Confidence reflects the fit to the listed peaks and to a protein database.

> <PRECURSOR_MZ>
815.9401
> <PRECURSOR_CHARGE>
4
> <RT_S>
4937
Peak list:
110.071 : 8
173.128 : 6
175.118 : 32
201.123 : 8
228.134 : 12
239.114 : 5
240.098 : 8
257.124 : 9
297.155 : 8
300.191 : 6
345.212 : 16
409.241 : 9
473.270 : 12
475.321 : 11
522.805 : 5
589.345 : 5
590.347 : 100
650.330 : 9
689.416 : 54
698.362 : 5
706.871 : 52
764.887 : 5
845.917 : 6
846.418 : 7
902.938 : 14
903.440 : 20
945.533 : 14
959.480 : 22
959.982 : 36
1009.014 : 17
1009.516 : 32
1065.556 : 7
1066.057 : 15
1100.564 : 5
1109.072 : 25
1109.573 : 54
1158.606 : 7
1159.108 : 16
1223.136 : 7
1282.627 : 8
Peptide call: [TMTpro]-GIDVQQVSLVINYDLPTNRENYIHR
Confidence: near certain, 99%
Modifications: a TMTpro tag on the N-terminus | Formula: C138[13C]7H231N39[15N]2O44 | Calculated mass: 3259.7274 Da | Precursor mass error: +1.2 ppm | Cleavages seen: 13 of 24 | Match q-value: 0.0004 | Stretches of unproven order: G1-I2, Y13-D14, P16-H24
Peak assignments: y(1) = 175.118 | y(10)++ = 650.330 | y(11)++ = 706.871 | y(13)++ = 845.917 | y(14)++ = 902.938 | y(15)++ = 959.480 | y(16)++ = 1009.014 | y(17)++ = 1065.556 | y(18)++ = 1109.072 | y(19)++ = 1158.606 | b(2) = 475.321 | b(3) = 590.347 | b(4) = 689.416 | b(6) = 945.533 | y(10)-NH3 = 1282.627 | y(11)-NH3++ = 698.362 | y(18)-NH3++ = 1100.564 | internal-SL-CO = 173.128 | internal-SL = 201.123 | internal-VQ = 228.134 | internal-QQ = 257.124 | internal-VSL = 300.191 | immonium H = 110.071 | y(13)++ 13C = 846.418 | y(14)++ 13C = 903.440 | y(15)++ 13C = 959.982 | y(16)++ 13C = 1009.516 | y(17)++ 13C = 1066.057 | y(18)++ 13C = 1109.573 | y(19)++ 13C = 1159.108

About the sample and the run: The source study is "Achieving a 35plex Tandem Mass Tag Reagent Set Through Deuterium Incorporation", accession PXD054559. The sample under study is from Homo sapiens. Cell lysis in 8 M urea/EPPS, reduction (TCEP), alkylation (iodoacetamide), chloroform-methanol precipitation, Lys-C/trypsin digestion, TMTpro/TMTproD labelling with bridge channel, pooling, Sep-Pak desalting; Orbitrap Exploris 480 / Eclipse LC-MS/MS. Sample conditions: material: cells. Protein digestion was performed with trypsin. Fragmentation = HCD.